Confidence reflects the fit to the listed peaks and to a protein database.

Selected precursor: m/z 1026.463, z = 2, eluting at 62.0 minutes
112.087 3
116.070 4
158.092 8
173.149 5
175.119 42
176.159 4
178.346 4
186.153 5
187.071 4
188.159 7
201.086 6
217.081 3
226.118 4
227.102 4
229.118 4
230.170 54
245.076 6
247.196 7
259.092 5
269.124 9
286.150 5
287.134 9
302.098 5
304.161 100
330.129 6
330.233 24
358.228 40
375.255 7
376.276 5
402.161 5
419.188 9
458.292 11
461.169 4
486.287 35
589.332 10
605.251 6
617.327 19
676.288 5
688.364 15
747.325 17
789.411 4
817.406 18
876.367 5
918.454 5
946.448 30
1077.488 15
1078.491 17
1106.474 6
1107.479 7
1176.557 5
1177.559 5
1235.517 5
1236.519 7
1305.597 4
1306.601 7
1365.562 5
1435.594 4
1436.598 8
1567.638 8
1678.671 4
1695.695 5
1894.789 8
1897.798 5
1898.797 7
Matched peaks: 175.12 [y1]; 304.16 [y2]; 419.19 [y3]; 605.25 [y5]; 676.29 [y6]; 747.33 [y7]; 876.37 [y8]; 1106.47 [y10]; 1235.52 [y11]; 1435.59 [y13]; 358.23 [b1]; 486.29 [b2]; 617.33 [b3]; 688.36 [b4]; 817.41 [b5]; 946.45 [b6]; 1077.49 [b7]; 1176.56 [b8]; 1305.60 [b9]; 158.09 [y1-NH3]; 286.15 [y2-H2O]; 287.13 [y2-NH3]; 402.16 [y3-NH3]; 330.23 [a1]; 458.29 [a2]; 589.33 [a3]; 789.41 [a5]; 918.45 [a6]; 187.07 [internal-GE]; 201.09 [internal-AE]; 217.08 [internal-ED-CO]; 229.12 [internal-VE]; 245.08 [internal-ED]; 259.09 [internal-EE]; 302.10 [internal-GED]; 330.13 [internal-AEE]; 461.17 [internal-MAEE]; 112.09 [Imm-R-NH3]; 230.17 [cleaved tag]; 1078.49 [b7 iso1]; 1107.48 [y10 iso1]; 1177.56 [b8 iso1]; 1236.52 [y11 iso1]
Possible peptides:
1. [+229.1629]-QQMAEEMVEAAGEDER, probability 99%
Elemental formula: C79[13C]4H135N22[15N]O33S2 | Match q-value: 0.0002

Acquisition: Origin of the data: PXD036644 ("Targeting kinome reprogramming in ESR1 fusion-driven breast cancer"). Species in the dataset: Homo sapiens and Mus musculus. The study profiles proteome, phosphoproteome and enriched kinome of estrogen receptor-positive breast cancer patient-derived xenograft tumors, including ESR1 fusion-driven models, to find kinase reprogramming that could be targeted. Tumors were compared in multiplexed TMT experiments with deep fractionation and by targeted kinobead assays. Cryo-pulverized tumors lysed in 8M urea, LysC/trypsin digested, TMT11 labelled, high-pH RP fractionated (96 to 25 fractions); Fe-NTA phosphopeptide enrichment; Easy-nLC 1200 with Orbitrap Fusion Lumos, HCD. Digestion was done with trypsin. Method used for fragmentation: HCD.